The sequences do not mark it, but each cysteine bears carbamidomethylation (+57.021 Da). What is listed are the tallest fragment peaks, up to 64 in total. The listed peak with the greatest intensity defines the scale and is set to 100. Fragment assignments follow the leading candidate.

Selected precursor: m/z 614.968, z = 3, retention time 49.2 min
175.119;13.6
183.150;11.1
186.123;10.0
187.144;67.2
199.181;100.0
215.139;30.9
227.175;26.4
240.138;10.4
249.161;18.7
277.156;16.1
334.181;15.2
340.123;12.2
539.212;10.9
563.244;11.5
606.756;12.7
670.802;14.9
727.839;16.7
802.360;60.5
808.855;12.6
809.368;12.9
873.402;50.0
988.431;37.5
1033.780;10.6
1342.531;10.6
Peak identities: y1 at 175.119; a2 at 199.181; b2 at 227.175; IY-CO internal at 249.161; IY internal at 277.156; SHD internal at 340.123; y10++ at 563.244; y11++ at 606.756; y13++ at 670.802; y7 at 802.360; y15++ at 808.855; y8 at 873.402; y9 at 988.431
Plausible peptides:
  LIYLGASHDAPACQGNR (very strong, 99%)
Modified residues: only the fixed ones
Elemental formula: C78H123N25O25S
Share of listed intensity explained: 65%
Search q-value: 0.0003
Protein match: Exopolyphosphatase (ppx, Q1LLC0)
Residues whose order the peaks leave open: Y3-L4, G5-A6, P11-N16

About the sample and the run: Organism of origin: Cupriavidus metallidurans CH34. Conditions of this sample: medium: Tris-buffered mineral salt medium with sodium gluconate. The protease here was trypsin. Mass spectrometer Orbitrap Exploris 480, fragmentation HCD.